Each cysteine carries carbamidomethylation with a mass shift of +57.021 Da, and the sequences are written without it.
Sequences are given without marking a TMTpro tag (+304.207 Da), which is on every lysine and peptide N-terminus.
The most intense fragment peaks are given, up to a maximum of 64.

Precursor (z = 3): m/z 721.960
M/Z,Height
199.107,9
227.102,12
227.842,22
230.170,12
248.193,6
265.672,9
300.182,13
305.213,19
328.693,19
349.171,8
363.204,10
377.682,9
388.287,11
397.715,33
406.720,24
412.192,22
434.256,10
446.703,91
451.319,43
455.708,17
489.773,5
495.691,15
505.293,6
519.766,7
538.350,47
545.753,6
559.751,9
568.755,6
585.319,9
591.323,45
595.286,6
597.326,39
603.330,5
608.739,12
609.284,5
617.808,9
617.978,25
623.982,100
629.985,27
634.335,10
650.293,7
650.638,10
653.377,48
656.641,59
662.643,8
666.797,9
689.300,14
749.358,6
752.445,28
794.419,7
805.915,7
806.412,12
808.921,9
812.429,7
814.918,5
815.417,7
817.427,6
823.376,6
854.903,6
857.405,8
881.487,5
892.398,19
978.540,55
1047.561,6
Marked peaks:
  451.319 y1
  538.350 y2
  653.377 y3
  752.445 y4
  881.487 y5
  978.540 y6
  489.773 y6++
  1047.561 y7-H3PO4
  265.672 b2-H3PO4++
  349.171 b3-H3PO4++
  377.682 b4-H3PO4++
  689.300 precursor-H3PO4+++
  305.213 cleaved tag
ID: S[Phospho]RS[Phospho]GS[Phospho]S[Phospho]PEVDSK
Confidence: 98%
Also possible: -
Mods: phosphorylation on S1, phosphorylation on S3, phosphorylation on S5 and phosphorylation on S6
Elemental formula: C64[13C]14H136N18[15N]4O40P4
Intensity explained: 26%
Cleavages seen: 6 of 11
Measured neutral mass: 2162.858 Da

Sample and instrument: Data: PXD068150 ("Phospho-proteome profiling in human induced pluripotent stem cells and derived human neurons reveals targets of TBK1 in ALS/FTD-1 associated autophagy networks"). Material from Homo sapiens was analysed. Recorded for this sample: method: TMTpro 18-plex, Orbitrap HCD MS2. The proteins had been digested by trypsin. Ion dissociation was performed by HCD.